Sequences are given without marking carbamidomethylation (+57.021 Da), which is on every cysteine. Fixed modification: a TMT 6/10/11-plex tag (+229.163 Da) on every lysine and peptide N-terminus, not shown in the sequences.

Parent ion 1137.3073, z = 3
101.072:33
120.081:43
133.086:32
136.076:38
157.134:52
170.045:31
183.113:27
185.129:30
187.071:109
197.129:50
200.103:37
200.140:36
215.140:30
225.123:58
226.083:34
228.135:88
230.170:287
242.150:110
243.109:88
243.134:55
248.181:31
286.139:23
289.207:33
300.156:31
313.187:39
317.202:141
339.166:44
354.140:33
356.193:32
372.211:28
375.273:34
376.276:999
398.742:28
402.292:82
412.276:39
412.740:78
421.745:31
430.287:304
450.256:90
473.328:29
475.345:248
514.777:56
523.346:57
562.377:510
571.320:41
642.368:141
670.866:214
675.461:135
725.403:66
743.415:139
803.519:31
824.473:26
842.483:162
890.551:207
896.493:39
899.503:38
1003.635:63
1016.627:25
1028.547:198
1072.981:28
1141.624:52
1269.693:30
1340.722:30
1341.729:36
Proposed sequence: SIPDTVGELQAIELNLNQNQISQLSVK [confident]
Calculated monoisotopic mass: 3408.8870 Da
Precursor mass error: +3.8 ppm
Explained intensity: 81%
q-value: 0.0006
Organism: Mus musculus
Precursor neutral mass: 3408.900 Da
Ion assignments:
  376.28 y1
  475.35 y2
  562.38 y3
  675.46 y4
  803.52 y5
  890.55 y6
  1003.64 y7
  317.20 b1
  430.29 b2
  642.37 b4
  743.42 b5
  842.48 b6
  899.50 b7
  1028.55 b8
  1141.62 b9
  1269.69 b10
  1340.72 b11
  412.28 b2-H2O
  725.40 b5-H2O
  824.47 b6-H2O
  289.21 a1
  402.29 a2
  157.13 int. AI-CO
  185.13 int. AI
  187.07 int. GE
  200.10 int. QA
  200.14 int. LN-CO
  215.14 int. EL-CO
  225.12 int. EL-H2O
  228.14 int. LN
  242.15 int. LQ
  243.11 int. NQ
  243.13 int. EL
  286.14 int. VGE
  300.16 int. GEL
  313.19 int. LQA
  356.19 int. LNQ
  101.07 imm. Q
  230.17 whole tag
  1341.73 b11+i

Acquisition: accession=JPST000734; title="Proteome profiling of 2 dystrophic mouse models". The analysed material came from Mus musculus. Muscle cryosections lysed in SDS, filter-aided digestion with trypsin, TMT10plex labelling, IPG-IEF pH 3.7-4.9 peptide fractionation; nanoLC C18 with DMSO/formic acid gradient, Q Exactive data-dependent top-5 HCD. Sample conditions: strain: C57BL/6 background; material: tibialis anterior muscle; health: mixed: healthy and Duchenne muscular dystrophy models; multiplexed genotypes: wild type, mdx, mdx52 (3 mice each); fraction: IEF fraction 27. The peptides come from proteins digested with trypsin. Measured on Q Exactive (HCD).